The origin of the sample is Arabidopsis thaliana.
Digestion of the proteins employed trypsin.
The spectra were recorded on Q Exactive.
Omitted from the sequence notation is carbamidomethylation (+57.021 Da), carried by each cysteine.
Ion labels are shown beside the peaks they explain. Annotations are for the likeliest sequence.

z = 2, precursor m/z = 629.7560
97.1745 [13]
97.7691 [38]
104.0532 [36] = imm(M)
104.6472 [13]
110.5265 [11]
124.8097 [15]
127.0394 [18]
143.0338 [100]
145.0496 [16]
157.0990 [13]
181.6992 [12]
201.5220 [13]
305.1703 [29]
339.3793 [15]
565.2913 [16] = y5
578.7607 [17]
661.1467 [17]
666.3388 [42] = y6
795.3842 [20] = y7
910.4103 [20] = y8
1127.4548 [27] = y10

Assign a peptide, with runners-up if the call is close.
* MGCDETSTTTR (confidence 0.99)

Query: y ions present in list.
y5, y6, y7, y8 and y10.

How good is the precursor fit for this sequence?
+0.7 ppm, based on a calculated m/z of 629.7556.

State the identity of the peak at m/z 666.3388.
m/z 666.3388 = y6; the last 6 residues (TSTTTR), charge 1+.

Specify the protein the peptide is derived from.
Probable methyltransferase PMT18 (At1g33170, Q9C884), residues 53 to 63 (other genes whose proteins hold it: 3).